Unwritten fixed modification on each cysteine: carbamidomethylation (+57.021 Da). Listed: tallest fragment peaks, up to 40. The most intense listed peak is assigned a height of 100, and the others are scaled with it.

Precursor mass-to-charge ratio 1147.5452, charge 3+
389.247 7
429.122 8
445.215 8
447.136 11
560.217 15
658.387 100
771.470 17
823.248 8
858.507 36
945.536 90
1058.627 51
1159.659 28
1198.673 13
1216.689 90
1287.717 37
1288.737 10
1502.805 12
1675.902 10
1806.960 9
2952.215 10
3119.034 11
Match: SDDELLDDFFHDQSTATSQAGTLSSIPTALTR picked at isotope +1 (prob. 90%)
Modified residues: none
Elemental formula: C146H227N39O57
Matched intensity: 88%
Bonds covered: 12 of 31
Order taken from the database: S1-E4, L6-T17, S18-Q19, P27-A29, L30-R32
Explained peaks:
389.247 7 y3
429.122 8 b4-H2O
445.215 8 unknown
447.136 11 b4
560.217 15 b5
658.387 100 y6
771.470 17 y7
823.248 8 unknown
858.507 36 y8
945.536 90 y9
1058.627 51 y10
1159.659 28 y11
1198.673 13 y12-H2O
1216.689 90 y12
1287.717 37 y13
1288.737 10 unknown
1502.805 12 y15
1675.902 10 unknown
1806.960 9 unknown
2952.215 10 unknown
3119.034 11 unknown

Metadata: Material from Homo sapiens was analysed. Experimental condition: clinical group: rheumatoid arthritis; material: CD4+ T cells; method: LC-MS/MS Q Exactive. Proteolysis was carried out with trypsin. Fragmentation = HCD.